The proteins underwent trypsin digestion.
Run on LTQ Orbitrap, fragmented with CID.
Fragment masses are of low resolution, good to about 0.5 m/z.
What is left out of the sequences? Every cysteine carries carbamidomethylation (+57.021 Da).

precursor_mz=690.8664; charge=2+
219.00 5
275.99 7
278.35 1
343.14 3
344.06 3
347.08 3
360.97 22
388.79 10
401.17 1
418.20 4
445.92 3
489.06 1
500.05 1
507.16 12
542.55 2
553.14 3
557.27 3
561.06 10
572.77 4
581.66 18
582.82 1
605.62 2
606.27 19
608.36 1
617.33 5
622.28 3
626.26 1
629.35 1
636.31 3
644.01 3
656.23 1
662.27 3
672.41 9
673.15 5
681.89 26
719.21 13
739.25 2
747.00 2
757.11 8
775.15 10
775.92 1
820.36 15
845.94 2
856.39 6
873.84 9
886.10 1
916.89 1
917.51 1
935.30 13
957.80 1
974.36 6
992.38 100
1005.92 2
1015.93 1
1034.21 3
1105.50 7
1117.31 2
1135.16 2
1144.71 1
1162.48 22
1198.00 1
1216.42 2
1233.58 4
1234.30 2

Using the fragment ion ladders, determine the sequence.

The 2+ precursor at m/z 690.8664 corresponds to a neutral mass of 1379.718 Da.

y series (read from the C-terminus; start 19.018, water plus a proton):
y? 347.08: +328.06 = an open gap
y? 507.16: +160.08 = C(+57.02)
y? 606.27: +99.11 = V
y? 719.21: +112.94 = L/I
y? 820.36: +101.15 = T
y? 935.30: +114.94 = D
y? 992.38: +57.08 = G
y? 1105.50: +113.12 = L/I
y? 1162.48: +56.98 = G
y? 1233.58: +71.10 = A
From the last y ion to the intact peptide (MH+): 147.15 = F

The b series goes from the N-terminus, and its starting value is a proton (1.007):
b2 219.00: +217.99 = a mass that would fit A + F, or A + M(+15.99), or M + S
b3 275.99: +56.99 = G
b? 561.06: +285.07 = a mass that would fit E + R, or V + W
b? 662.27: +101.21 = T
b? 775.15: +112.88 = L/I

Partial sequence: FAGLGDTLVC<328.06>. L stands for leucine or isoleucine, which have the same mass.

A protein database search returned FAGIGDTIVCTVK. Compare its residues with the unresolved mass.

- TVK: calculated 328.211, observed 328.06
The peptide's calculated mass is 1379.712 Da.

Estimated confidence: near certain, 99%
Identified fragments: 992.38 (y9), 681.89 (precursor-18^2+), 1162.48 (y11), 360.97 (a4), 606.27 (y5), 581.66 (y11^2+), 820.36 (y7), 719.21 (y6), 935.30 (y8), 507.16 (y4), 775.15 (b8), 561.06 (b6), 275.99 (b3), 1105.50 (y10), 856.39 (b9-18), 974.36 (y9-18), 617.33 (y12^2+), 219.00 (b2), 1233.58 (y12), 572.77 (y11-18^2+), 418.20 (a5), 347.08 (y3), 553.14 (y10^2+), 662.27 (b7), 1117.31 (b11-18)